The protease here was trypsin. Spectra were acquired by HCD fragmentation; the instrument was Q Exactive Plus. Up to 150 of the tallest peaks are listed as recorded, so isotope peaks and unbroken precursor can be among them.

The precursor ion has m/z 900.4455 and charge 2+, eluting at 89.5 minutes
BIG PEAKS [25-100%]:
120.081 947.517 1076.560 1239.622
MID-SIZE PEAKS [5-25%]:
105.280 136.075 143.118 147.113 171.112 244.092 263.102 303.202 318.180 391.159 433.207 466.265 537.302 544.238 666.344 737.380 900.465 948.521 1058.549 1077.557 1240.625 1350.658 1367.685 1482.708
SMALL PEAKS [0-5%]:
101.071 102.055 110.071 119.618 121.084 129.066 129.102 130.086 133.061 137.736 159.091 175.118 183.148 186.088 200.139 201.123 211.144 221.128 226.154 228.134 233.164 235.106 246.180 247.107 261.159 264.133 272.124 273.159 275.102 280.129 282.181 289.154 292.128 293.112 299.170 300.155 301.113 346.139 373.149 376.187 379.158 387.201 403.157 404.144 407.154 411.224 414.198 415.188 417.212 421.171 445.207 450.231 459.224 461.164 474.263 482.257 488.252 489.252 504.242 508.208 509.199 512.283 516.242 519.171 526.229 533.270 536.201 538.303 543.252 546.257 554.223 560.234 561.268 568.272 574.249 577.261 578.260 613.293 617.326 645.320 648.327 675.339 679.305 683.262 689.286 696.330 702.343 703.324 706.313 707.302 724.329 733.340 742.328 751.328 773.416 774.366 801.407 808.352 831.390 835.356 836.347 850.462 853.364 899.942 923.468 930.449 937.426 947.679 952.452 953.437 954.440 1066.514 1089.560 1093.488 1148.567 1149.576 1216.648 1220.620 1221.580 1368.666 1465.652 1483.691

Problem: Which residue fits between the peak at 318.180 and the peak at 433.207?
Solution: The distance between the peaks is 115.027, which fits the residue mass of aspartate (D), 115.027.

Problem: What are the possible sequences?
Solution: GLFDQYEPIAEAYGVK
Chance of being right: 0.99

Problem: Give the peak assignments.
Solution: 947.517 (y9+) | 120.081 (immonium F) | 1076.560 (y10+) | 1239.622 (y11+) | 171.112 (b2+) | 737.380 (y7+) | 143.118 (a2+) | 948.521 (y9+ M+1) | 537.302 (y5+) | 263.102 (internal FD) | 391.159 (internal FDQ) | 1482.708 (y13+) | 466.265 (y4+) | 244.092 (internal DQ) | 318.180 (b3+) | 303.202 (y3+) | 666.344 (y6+) | 433.207 (b4+) | 1077.557 (y10+ M+1) | 147.113 (y1+) | 1058.549 (y10-H2O+) | 1240.625 (y11+ M+1) | 136.075 (immonium Y) | 1367.685 (y12+) | 1350.658 (y12-NH3+) | 544.238 (b5-NH3+) | 474.263 (y9++) | 561.268 (b5+) | 129.102 (y1-H2O+) | 411.224 (internal EPIA) | 724.329 (b6+) | 101.071 (immonium Q) | 482.257 (internal PIAEA) | 675.339 (y12-H2O++) | 835.356 (b7-H2O+) | 850.462 (y8+) | 706.313 (b6-H2O+) | 853.364 (b7+) | 543.252 (b5-H2O+) | 421.171 (internal QYE) | 282.181 (internal PIA) | 183.148 (internal PI-CO) | 130.086 (y1-NH3+) | 645.320 (internal PIAEAY) | 407.154 (internal DQY) | 261.159 (internal LF) | 293.112 (internal YE) | 536.201 (internal DQYE) | 211.144 (internal PI) | 533.270 (a5+) | 292.128 (internal QY) | 235.106 (internal AY) | 504.242 (internal LFDQ) | 696.330 (a6+) | 275.102 (internal YE-H2O) | 102.055 (immonium E) | 233.164 (internal LF-CO) | 246.180 (y2+) | 538.303 (y5+ M+1) | 272.124 (internal AEA) | 554.223 (internal FDQY) | 707.302 (b6-NH3+) | 264.133 (internal QY-CO) | 836.347 (b7-NH3+) | 121.084 (immonium F M+1) | 376.187 (internal LFD) | 733.340 (y13-NH3++)

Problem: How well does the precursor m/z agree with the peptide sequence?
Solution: -0.7 ppm, based on a calculated m/z of 900.4462.

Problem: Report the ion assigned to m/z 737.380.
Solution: It is y7+ at m/z 737.380: the last 7 residues (AEAYGVK), charge 1+.